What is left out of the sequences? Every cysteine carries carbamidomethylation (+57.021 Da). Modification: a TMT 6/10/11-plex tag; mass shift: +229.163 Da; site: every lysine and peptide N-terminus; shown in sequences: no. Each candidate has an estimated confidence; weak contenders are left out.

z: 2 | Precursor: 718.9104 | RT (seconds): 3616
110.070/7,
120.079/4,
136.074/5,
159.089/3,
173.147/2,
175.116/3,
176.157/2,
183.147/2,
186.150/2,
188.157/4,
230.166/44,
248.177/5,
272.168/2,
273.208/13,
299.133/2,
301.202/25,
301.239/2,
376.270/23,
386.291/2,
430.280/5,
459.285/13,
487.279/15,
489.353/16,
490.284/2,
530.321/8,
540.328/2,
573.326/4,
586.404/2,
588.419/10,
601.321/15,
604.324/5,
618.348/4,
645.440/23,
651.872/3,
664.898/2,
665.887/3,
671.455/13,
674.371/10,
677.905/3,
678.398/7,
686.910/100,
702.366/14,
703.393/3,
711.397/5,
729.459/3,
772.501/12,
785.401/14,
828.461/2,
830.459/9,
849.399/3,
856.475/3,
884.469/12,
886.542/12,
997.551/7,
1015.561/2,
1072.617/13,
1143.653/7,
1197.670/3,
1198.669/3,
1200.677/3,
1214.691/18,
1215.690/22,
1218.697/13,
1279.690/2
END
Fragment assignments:
376.27	y1
489.35	y2
588.42	y3
301.20	b1
487.28	b2
601.32	b3
702.37	b4
849.40	b5
671.46	y4-CH4SO
772.50	y5-CH4SO
886.54	y6-CH4SO
1072.62	y7-CH4SO
785.40	b5-CH4SO
884.47	b6-CH4SO
997.55	b7-CH4SO
273.21	a1
459.29	a2
573.33	a3
674.37	a4
686.91	prec-CH4SO²⁺
159.09	immonium W
230.17	tag ion
Top hit: AWNTM[+15.9949]VLK (prob. 99%)
Calculated monoisotopic mass: 1435.8263 Da
Intensity explained: 65%
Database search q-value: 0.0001
Organism: Mus musculus
Neutral mass: 1435.806 Da
Residues whose order the peaks leave open: none

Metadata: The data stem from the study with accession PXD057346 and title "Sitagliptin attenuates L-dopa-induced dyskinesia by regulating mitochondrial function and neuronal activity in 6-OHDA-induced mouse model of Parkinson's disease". The sample was sourced from Mus musculus. Experimental condition: run type: fraction series; material: striatum; mixed conditions: vehicle + L-dopa and sitagliptin + L-dopa; fraction: fraction 01. The peptides result from digestion with trypsin. Measured on Orbitrap Exploris 240 (HCD).